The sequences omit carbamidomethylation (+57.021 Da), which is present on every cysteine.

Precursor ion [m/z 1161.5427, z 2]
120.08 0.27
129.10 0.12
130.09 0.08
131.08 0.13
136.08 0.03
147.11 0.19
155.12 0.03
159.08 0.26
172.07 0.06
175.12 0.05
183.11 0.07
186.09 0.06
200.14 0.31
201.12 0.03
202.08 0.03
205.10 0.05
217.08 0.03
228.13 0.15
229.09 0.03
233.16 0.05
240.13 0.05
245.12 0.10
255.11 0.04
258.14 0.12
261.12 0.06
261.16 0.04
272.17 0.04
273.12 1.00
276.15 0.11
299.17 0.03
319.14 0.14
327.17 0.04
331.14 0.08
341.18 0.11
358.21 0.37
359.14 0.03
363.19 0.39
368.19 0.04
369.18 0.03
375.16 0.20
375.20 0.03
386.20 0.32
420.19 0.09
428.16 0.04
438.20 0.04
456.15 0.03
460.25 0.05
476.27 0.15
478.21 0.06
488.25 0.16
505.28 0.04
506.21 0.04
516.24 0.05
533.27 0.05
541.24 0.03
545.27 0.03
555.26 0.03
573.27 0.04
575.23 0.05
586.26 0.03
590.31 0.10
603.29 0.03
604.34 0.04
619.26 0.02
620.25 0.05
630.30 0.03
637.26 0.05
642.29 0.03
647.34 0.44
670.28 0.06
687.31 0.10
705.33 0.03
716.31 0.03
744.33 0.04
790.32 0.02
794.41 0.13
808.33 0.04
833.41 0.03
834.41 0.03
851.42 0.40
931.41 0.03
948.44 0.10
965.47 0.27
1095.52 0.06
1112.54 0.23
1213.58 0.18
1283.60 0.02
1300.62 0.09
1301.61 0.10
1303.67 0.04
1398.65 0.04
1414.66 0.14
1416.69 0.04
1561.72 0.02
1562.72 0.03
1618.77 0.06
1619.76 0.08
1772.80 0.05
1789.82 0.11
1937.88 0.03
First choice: SANIFGNGFNSTFNGFGNLSEK - 0.99
Mods: none | Chemical formula: C103H148N28O34 | Monoisotopic mass: 2321.0713 Da | Precursor mass error: -0.2 ppm | Bonds covered: 18 of 21 | Order not shown by the fragments: S1-A2, G6-G8
Peak annotations:
273.12,b3
647.34,y6
851.42,y8
363.19,y3
358.21,a4
386.20,b4
200.14,int NI-CO
965.47,y9
120.08,imm(F)
159.08,b2
1112.54,y10
147.11,y1
1213.58,y11
476.27,y4
228.13,int NI
1414.66,y13
319.14,int FGN
131.08,a2
794.41,y7
258.14,y2-H2O
129.10,y1-H2O
1789.82,y17
276.15,y2
590.31,y5
687.31,b7-NH3
245.12,a3
948.44,y9-NH3
1300.62,y12
420.19,int TFNG
130.09,y1-NH3
183.11,int LS-H2O
186.09,int AN
1095.52,y10-NH3
172.07,int GN
233.16,int IF-CO
1772.80,y17-NH3
516.24,b5-NH3
205.10,int FG
533.27,b5
505.28,a5
261.16,int IF
255.11,b3-H2O
368.19,b4-H2O
744.33,b8-NH3
299.17,int ANI
834.41,y8-NH3
202.08,int NS
229.09,int GNG
1562.72,y14 isotope
217.08,int SE
201.12,int LS
375.20,int NIF
369.18,b4-NH3
833.41,y8-H2O
1283.60,y12-NH3
1561.72,y14

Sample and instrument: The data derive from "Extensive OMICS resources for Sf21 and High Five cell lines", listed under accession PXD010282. The study covers Spodoptera frugiperda and Trichoplusia ni. The sample: strain: Sf21; material: cells; extract: tryptic peptides, high pH reversed-phase prefractionated; method: MaxQuant Andromeda peak list, HCD FTMS. Digest: trypsin. The peak lists were processed by MaxQuant, which moves fragments of known charge to their 1+ m/z.